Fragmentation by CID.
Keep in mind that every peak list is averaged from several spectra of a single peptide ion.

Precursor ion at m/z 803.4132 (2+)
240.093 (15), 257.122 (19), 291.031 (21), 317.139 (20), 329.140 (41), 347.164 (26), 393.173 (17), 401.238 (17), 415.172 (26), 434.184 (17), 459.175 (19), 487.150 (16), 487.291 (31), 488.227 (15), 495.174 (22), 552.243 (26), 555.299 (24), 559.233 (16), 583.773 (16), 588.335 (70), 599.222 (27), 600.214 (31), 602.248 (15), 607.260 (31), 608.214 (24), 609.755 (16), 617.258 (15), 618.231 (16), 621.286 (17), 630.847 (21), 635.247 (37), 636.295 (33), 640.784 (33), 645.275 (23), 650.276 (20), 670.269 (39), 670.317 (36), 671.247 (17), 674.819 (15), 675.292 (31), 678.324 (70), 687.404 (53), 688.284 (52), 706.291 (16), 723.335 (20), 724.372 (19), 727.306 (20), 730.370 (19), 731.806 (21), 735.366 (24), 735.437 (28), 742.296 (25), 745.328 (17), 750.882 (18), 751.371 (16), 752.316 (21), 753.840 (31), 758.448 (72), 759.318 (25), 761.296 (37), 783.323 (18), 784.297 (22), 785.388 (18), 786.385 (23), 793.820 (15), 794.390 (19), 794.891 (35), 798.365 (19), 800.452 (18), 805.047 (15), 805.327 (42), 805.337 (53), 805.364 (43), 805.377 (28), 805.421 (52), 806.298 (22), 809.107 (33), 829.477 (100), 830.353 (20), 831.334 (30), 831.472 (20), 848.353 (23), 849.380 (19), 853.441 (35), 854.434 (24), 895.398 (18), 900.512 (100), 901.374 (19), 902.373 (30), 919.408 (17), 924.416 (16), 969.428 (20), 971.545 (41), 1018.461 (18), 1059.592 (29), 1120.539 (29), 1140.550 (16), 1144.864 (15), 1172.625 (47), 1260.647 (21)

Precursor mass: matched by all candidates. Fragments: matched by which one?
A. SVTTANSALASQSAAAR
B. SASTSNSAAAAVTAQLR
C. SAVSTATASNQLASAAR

B fits best. b and y ions with a match: 0 for A, 15 for B and 4 for C.

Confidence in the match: 0.99
Peak annotations:
487.29  y4
588.34  y5
687.40  y6
758.45  y7
829.48  y8
900.51  y9
971.55  y10
1172.63  y12
724.37  y15 2+
434.18  b5
635.25  b7
706.29  b8
848.35  b10
919.41  b11
1018.46  b12
750.88  y16-H2O 2+
751.37  y16-NH3 2+
329.14  b4-H2O
617.26  b7-H2O
618.23  b7-NH3
688.28  b8-H2O
759.32  b9-H2O
830.35  b10-H2O
831.33  b10-NH3
901.37  b11-H2O
902.37  b11-NH3
607.26  a7
794.39  parent-H2O 2+
794.89  parent-NH3 2+